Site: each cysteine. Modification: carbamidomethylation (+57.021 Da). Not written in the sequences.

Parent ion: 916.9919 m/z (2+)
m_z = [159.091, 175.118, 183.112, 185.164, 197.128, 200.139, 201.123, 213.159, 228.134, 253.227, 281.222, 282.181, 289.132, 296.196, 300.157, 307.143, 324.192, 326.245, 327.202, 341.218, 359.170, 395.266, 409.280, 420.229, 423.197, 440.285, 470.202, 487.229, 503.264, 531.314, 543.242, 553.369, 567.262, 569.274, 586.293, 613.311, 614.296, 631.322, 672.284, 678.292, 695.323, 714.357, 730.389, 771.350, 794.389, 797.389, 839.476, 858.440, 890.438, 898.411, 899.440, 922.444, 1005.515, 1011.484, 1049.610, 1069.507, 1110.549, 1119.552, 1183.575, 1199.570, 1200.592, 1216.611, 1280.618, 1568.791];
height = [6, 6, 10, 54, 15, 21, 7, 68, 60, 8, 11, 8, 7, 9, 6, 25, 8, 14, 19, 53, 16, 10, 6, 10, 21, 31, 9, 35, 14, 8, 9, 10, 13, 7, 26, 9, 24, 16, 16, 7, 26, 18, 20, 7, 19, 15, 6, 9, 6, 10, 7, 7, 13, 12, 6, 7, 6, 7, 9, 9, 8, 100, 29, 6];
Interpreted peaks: 185.164 = a2, 213.159 = b2, 289.132 = y2-H2O, 307.143 = y2, 326.245 = b3, 327.202 = int VIN, 341.218 = int INL, 359.170 = int PNF, 420.229 = y3, 440.285 = b4, 487.229 = int PNFQ, 503.264 = y4-CH4SO, 553.369 = b5, 567.262 = y4, 586.293 = int PNFQV, 631.322 = y5-CH4SO, 678.292 = y5-NH3, 695.323 = y5, 714.357 = int PNFQVQ, 730.389 = y6-CH4SO, 794.389 = y6, 922.444 = y7, 1005.515 = y8-CH4SO, 1069.507 = y8, 1119.552 = y9-CH4SO, 1183.575 = y9, 1216.611 = y10-CH4SO, 1280.618 = y10
Sequences that fit:
* LVINLPNFQVQM(+15.99)ICK, 0.99
Formula: C82H137N21O22S2
Bond coverage: 12 of 14
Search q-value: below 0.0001
Stretches of unproven order: L1-V2, C14-K15

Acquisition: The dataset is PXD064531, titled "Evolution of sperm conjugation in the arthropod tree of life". The sample: organism: Cuerna striata; material: spermatostyles (pooled from several males); extract: SDS-PAGE gel slice, in-gel tryptic digest; fraction: gel slice 4. The peptides come from proteins digested with trypsin. The instrument used was Orbitrap Fusion Lumos.